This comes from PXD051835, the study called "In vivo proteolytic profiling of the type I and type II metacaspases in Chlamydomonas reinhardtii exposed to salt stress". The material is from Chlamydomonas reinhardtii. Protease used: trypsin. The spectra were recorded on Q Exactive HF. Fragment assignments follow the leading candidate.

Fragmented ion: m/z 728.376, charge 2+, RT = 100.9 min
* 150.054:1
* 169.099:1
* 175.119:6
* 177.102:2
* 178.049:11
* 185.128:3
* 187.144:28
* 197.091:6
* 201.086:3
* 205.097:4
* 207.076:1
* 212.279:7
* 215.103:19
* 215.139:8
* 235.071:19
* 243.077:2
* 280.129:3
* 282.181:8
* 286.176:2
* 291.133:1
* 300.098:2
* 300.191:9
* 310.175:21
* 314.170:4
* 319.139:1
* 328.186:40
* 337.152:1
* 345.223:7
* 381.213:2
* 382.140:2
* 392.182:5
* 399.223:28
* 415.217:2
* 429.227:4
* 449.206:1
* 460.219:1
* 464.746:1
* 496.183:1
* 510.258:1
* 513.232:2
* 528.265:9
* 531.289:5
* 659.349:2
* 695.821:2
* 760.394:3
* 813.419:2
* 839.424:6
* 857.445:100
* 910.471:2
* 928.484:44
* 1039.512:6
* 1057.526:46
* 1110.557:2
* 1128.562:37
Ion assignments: 175.119: y1, 345.223: y3, 531.289: y5, 659.349: y6, 760.394: y7, 857.445: y8, 429.227: y8²⁺, 928.484: y9, 464.746: y9²⁺, 1057.526: y10, 1128.562: y11, 215.103: b2, 328.186: b3, 399.223: b4, 528.265: b5, 910.471: y9-H2O, 1039.512: y10-H2O, 1110.557: y11-H2O, 197.091: b2-H2O, 310.175: b3-H2O, 381.213: b4-H2O, 510.258: b5-H2O, 300.191: a3, 169.099: int. AP, 185.128: int. LA, 187.144: int. TL-CO, 201.086: int. AE, 215.139: int. TL, 286.176: int. TLA, 314.170: int. LAE, 415.217: int. TLAE, 513.232: int. PTQGE
Match: (ac)-ATLAEAPTQGEGLR, high
PTMs: acetylation on the N-terminus
Chemical formula: C61H102N18O23
Monoisotopic mass: 1454.7365 Da
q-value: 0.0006
Neutral mass: 1454.737 Da